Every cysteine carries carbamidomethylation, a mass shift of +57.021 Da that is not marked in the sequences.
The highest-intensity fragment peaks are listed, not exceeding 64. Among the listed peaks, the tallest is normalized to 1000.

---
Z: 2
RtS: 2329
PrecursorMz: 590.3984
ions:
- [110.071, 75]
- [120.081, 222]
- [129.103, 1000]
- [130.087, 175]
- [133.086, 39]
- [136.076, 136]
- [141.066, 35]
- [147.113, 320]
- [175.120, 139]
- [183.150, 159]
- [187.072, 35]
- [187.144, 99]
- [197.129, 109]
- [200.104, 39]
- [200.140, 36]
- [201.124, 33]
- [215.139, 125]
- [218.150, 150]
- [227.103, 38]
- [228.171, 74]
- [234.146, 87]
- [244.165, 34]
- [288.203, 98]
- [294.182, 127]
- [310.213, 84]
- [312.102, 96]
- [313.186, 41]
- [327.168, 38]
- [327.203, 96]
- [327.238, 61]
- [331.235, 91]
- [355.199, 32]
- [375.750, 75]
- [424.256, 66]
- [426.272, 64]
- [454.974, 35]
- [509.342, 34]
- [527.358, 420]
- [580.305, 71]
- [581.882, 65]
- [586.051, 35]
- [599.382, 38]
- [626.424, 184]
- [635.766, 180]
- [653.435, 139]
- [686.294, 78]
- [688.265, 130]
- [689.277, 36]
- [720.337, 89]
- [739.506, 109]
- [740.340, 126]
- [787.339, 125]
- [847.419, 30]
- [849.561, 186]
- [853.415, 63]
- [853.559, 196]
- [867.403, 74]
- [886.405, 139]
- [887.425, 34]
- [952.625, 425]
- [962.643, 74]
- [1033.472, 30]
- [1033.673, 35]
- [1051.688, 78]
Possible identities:
1. KVVNIVPVIAK [99%]
PTMs: none | Calculated monoisotopic mass: 1178.7751 Da | Bonds covered: 10 of 10 | Precursor neutral mass: 1178.782 Da
Peaks accounted for: 129.10 -> y1-H2O, 130.09 -> y1-NH3, 147.11 -> y1, 197.13 -> internal VP, 200.14 -> y2-H2O, 201.12 -> y2-NH3, 218.15 -> y2, 228.17 -> b2, 310.21 -> b3-NH3, 313.19 -> internal VVN, 327.20 -> internal VNI, 327.24 -> b3, 331.24 -> y3, 375.75 -> b7(2+), 424.26 -> b4-NH3, 426.27 -> internal VVNI, 527.36 -> y5, 581.88 -> precursor-NH3(2+), 626.42 -> y6, 653.44 -> b6, 739.51 -> y7, 849.56 -> b8, 853.56 -> y8, 952.63 -> y9, 962.64 -> b9, 1033.67 -> b10, 1051.69 -> y10

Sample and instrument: Organism of origin: Homo sapiens. Fragmentation by HCD.